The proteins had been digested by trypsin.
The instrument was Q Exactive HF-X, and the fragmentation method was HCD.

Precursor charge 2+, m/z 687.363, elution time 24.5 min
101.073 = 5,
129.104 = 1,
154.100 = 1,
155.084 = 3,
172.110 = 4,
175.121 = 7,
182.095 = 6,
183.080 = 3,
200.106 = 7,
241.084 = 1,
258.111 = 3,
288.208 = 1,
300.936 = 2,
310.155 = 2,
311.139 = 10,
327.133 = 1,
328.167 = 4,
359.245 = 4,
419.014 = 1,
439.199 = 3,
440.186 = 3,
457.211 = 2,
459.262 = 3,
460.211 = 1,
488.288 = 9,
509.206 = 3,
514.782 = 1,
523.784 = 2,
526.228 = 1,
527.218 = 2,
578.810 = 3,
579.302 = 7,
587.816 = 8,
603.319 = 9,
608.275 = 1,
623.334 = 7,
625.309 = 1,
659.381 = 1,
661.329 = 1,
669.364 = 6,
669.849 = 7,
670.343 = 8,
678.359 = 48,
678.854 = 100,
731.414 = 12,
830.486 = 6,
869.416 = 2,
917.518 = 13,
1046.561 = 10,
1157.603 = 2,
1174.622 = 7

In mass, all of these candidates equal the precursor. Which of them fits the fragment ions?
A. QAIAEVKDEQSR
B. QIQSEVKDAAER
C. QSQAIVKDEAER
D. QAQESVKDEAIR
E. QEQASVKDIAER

D

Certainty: 99%
Assignments: a1 = 101.073 | a2 = 172.110 | y1 = 175.121 | b2-H2O = 182.095 | b2-NH3 = 183.080 | b2 = 200.106 | internal QE = 258.111 | y2 = 288.208 | b3-H2O = 310.155 | b3-NH3 = 311.139 | b3 = 328.167 | y3 = 359.245 | b4-H2O = 439.199 | b4-NH3 = 440.186 | b4 = 457.211 | y8++ = 459.262 | y4 = 488.288 | y9-H2O++ = 514.782 | y9++ = 523.784 | b5-H2O = 526.228 | b5-NH3 = 527.218 | y10-H2O++ = 578.810 | y10-NH3++ = 579.302 | y10++ = 587.816 | y5 = 603.319 | y11++ = 623.334 | b6-H2O = 625.309 | parent-H2O++ = 678.359 | parent-NH3++ = 678.854 | y6 = 731.414 | y7 = 830.486 | b8-NH3 = 869.416 | y8 = 917.518 | y9 = 1046.561 | y10-NH3 = 1157.603 | y10 = 1174.622